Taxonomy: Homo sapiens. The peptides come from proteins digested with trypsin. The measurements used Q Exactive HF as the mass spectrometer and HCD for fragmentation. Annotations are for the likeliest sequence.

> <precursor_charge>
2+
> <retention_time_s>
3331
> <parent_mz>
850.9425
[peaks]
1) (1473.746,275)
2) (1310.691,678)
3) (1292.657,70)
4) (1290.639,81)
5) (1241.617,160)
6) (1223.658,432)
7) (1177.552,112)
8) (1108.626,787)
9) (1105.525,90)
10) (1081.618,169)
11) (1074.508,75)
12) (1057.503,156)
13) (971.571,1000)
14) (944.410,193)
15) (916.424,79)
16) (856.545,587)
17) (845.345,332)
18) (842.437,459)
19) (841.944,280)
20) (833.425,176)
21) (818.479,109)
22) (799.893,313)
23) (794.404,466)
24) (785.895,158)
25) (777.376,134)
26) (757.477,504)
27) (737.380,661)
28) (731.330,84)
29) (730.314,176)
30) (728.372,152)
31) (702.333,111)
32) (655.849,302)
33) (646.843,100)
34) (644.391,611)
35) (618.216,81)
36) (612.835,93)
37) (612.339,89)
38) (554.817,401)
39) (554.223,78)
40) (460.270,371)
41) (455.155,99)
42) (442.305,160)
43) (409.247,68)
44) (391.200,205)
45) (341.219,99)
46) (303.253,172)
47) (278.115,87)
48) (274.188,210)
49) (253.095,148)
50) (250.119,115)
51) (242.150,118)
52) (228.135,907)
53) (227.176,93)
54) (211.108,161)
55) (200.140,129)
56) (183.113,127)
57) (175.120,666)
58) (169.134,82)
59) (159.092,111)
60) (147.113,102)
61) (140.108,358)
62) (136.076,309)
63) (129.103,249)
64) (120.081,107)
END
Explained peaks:
y1	175.12
y2	274.19
y3	460.27
y4	644.39
y5	757.48
y6	856.55
y7	971.57
y8	1108.63
y8²⁺	554.82
y9	1223.66
y9²⁺	612.34
y10	1310.69
y10²⁺	655.85
y11	1473.75
y11²⁺	737.38
y12²⁺	794.40
b2	228.14
b3	391.20
b6	730.31
b7	845.35
b8	944.41
b9	1057.50
b10	1241.62
y10-H2O²⁺	646.84
y11-H2O²⁺	728.37
y12-NH3²⁺	785.90
b2-NH3	211.11
a2	200.14
a8	916.42
precursor-H2O²⁺	841.94
precursor-NH3²⁺	842.44
int(NY-CO)	250.12
int(DH)	253.10
int(NY)	278.12
int(SDHD)	455.16
immonium Y	136.08
immonium W	159.09
y9²⁺ iso1	612.84
Proposed sequence: LNYSDHDVIK[Propionyl]WVR (prob. 90%)
Precursor error: +1.3 ppm | Share of listed intensity explained: 79% | Bond coverage: 12 of 12 | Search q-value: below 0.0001 | Protein match: AP-2 complex subunit mu (AP2M1, Q96CW1) | Protein positions: 411-423 | Protein's organism: Homo sapiens | Precursor neutral mass: 1699.870 Da